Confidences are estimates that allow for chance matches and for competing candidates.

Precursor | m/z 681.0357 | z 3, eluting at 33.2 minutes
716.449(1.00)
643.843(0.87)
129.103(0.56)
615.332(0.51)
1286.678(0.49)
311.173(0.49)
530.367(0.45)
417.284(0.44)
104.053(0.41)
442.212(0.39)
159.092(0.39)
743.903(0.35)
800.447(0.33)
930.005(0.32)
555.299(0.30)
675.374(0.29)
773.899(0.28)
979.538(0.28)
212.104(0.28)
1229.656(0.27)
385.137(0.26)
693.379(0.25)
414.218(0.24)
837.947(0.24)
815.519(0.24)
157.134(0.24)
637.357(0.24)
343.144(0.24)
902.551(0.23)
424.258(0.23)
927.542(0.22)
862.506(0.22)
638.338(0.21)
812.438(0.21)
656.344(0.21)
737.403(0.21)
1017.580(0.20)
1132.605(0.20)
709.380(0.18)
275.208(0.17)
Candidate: MPNVITVGPDDSVWLAAKK
Assignment confidence: almost certain, 99%
Modifications: none
Elemental formula: C92H149N23O27S
Monoisotopic mass: 2040.0714 Da
Precursor error: +6.8 ppm
Explained intensity: 83%
Backbone bonds with an ion: 15 of 18
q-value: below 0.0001
From protein: CBS domain-containing protein (SAMN02745219_00019, A0A1M6A5Q1)
Residues: 148-166
Fragment ions:
- imm(M), 104.053
- y1-H2O, 129.103
- imm(W), 159.092
- PN internal, 212.104
- y2, 275.208
- PNV internal, 311.173
- b3, 343.144
- GPDD internal, 385.137
- a4, 414.218
- y4, 417.284
- PNVI internal, 424.258
- b4, 442.212
- y5, 530.367
- b5, 555.299
- y11++, 615.332
- y18+++, 637.357
- b6-H2O, 638.338
- y12++, 643.843
- b6, 656.344
- y13++, 693.379
- y6, 716.449
- b7-H2O, 737.403
- y14++, 743.903
- y15++, 800.447
- b8, 812.438
- y7, 815.519
- y8, 902.551
- y9, 1017.580
- y10, 1132.605
- y11, 1229.656
- y12, 1286.678

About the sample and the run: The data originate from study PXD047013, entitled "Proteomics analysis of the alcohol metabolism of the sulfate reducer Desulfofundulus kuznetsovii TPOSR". The specimen is from Desulfofundulus sp. TPOSR. Digested with trypsin. Spectra from Orbitrap Exploris 480, fragmentation method HCD.